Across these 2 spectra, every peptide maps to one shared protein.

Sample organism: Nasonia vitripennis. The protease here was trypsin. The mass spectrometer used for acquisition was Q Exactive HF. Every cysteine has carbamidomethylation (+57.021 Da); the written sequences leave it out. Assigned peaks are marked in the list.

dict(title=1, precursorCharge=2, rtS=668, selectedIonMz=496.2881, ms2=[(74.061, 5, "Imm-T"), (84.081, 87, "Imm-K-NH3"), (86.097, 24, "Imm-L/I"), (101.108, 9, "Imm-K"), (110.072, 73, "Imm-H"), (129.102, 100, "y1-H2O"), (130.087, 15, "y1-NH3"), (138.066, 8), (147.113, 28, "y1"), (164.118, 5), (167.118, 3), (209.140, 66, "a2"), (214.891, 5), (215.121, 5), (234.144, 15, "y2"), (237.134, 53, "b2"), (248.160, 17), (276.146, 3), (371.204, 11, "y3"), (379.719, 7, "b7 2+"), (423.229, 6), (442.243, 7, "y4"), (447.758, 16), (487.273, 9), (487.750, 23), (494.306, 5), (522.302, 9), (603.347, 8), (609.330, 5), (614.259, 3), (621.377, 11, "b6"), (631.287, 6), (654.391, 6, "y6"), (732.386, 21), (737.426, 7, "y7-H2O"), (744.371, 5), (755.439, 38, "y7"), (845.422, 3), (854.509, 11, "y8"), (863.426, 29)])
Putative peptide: HVTLVAHSK
Match probability: 99%
Another precursor seems to contribute: KMEQNLTK, 2+, precursor 496.27. Ions: y2 248.160, y5 603.347, b5 631.287, y6 732.386, b6 744.371, b7 845.422, y7 863.426

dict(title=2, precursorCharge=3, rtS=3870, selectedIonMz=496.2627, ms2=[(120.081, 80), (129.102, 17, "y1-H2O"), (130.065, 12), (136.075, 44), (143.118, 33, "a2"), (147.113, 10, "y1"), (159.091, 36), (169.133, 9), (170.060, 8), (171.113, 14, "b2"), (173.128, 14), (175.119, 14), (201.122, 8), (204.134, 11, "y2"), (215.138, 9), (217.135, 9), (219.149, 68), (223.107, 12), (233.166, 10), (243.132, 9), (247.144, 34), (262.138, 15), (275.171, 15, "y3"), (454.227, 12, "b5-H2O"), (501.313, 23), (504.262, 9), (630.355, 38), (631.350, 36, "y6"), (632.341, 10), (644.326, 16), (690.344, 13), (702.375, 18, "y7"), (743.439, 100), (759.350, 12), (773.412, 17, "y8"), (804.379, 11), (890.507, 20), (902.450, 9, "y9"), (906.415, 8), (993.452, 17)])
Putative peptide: AVETALEAANELAGK
Match probability: 99%
Another precursor seems to contribute: VFLENVIR, 2+, precursor 495.29. Ions: y1 175.119, b2 247.144, y4 501.313, y5 630.355, y6 743.439, y7 890.507

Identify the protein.
Pyruvate dehydrogenase E1 component subunit beta (A0A7M7G6J2).

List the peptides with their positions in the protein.
HVTLVAHSK (228-236), AVETALEAANELAGK (237-251).

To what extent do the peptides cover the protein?
A total of 24 of 353 residues (7%).